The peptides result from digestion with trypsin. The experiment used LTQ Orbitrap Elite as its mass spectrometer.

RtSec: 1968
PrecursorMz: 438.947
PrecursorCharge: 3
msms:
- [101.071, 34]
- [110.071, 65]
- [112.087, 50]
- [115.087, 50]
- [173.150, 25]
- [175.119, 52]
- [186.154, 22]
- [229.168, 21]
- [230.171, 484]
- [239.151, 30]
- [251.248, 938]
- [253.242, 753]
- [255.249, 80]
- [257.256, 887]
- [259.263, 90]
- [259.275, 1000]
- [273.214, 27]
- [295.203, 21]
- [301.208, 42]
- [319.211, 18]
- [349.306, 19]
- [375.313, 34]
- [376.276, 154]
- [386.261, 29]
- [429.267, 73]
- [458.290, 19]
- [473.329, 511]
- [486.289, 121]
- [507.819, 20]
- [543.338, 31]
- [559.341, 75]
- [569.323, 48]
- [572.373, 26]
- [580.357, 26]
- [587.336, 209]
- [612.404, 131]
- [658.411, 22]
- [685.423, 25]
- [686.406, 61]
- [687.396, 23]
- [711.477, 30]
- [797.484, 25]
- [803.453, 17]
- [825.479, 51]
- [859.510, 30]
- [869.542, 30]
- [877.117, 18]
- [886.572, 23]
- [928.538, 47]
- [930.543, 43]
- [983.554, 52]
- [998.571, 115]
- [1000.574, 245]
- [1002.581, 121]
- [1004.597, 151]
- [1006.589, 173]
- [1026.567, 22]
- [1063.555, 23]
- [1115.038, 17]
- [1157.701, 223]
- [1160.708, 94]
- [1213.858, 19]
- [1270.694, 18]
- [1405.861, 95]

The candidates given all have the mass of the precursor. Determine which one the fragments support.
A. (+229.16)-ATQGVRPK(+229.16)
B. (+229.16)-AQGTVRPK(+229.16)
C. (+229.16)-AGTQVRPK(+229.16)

The answer is B, (+229.16)-AQGTVRPK(+229.16).

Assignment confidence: 99%
Fragment ions:
376.276: y1
473.329: y2
886.572: y6
507.819: y7 2+
301.208: b1
429.267: b2
486.289: b3
587.336: b4
686.406: b5
612.404: y3-NH3
711.477: y4-NH3
869.542: y6-NH3
569.323: b4-H2O
825.479: b6-NH3
273.214: a1
458.290: a3
559.341: a4
658.411: a5
101.071: immonium Q
112.087: immonium R-NH3
230.171: tag ion